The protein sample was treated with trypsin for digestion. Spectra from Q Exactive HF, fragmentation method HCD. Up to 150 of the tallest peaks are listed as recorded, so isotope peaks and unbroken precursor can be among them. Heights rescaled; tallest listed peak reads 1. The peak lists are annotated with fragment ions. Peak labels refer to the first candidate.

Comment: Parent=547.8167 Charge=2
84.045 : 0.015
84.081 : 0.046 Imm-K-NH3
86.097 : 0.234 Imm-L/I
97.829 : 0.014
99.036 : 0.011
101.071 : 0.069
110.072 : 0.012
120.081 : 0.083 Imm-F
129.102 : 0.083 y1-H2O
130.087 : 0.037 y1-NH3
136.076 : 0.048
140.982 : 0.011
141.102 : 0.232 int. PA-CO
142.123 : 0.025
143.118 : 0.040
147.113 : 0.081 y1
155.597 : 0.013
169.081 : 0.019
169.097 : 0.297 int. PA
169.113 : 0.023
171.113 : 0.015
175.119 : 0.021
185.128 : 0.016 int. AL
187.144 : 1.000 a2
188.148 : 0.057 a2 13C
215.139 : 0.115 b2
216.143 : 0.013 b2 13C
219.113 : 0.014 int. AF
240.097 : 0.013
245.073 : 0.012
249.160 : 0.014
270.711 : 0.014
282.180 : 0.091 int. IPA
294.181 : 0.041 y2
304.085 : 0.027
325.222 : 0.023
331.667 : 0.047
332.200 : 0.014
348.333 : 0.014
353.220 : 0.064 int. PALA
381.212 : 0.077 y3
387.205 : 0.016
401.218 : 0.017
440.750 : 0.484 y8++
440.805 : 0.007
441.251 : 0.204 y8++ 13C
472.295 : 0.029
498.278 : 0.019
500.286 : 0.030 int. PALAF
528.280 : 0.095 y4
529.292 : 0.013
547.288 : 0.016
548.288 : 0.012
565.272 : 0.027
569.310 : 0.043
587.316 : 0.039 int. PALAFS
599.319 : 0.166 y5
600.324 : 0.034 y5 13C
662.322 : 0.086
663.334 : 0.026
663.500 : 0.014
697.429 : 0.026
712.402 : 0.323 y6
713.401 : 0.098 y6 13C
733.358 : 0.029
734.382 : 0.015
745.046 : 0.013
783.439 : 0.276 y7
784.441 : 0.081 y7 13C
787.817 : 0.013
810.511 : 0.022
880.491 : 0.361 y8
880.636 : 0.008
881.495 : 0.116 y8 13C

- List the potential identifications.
  TIPALAFSFK
Conf.: firm

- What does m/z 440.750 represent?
  The ion at m/z 440.750 is y8++, corresponding to the last 8 residues (PALAFSFK), charge 2+.

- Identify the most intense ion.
  The ion a2 gives the peak at m/z 187.144; it corresponds to the first 2 residues (TI), charge 1+, minus CO.

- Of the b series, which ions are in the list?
  b2.

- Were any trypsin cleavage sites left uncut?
  None.